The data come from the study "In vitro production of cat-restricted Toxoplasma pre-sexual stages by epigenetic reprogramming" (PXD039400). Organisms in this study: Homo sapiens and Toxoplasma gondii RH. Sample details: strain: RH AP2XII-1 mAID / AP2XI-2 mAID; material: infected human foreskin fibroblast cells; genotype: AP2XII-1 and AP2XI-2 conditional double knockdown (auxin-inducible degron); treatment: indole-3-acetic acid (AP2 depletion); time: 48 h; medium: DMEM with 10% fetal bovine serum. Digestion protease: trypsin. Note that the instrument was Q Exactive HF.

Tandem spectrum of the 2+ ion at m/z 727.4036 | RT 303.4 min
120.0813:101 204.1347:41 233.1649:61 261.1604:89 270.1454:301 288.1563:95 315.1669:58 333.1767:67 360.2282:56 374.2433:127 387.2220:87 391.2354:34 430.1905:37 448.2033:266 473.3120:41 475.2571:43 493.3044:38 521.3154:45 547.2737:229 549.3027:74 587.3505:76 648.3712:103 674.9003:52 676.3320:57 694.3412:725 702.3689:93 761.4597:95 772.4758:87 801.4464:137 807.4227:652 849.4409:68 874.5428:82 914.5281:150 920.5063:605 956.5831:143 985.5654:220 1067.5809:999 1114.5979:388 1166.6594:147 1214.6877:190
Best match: SSLVFLLFVDEGK - 99%
PTMs: none; Molecular formula: C69H108N14O20; Monoisotopic mass: 1452.7864 Da; Precursor error: +4.3 ppm; Matched intensity: 71%; Measured neutral mass: 1452.793 Da
Fragment matches: 1067.5809 -> y9, 694.3412 -> y6, 807.4227 -> y7, 920.5063 -> y8, 270.1454 -> b3-H2O, 448.2033 -> y4, 547.2737 -> y5, 1166.6594 -> y10, 374.2433 -> internal-FLL, 120.0813 -> imm F, 288.1563 -> b3, 261.1604 -> internal-FL, 387.2220 -> b4, 333.1767 -> y3, 233.1649 -> internal-FL-CO, 315.1669 -> y3-H2O, 676.3320 -> y6-H2O, 360.2282 -> internal-LVF, 521.3154 -> internal-FLLF, 475.2571 -> internal-LFVD, 473.3120 -> internal-LVFL, 204.1347 -> y2, 430.1905 -> y4-H2O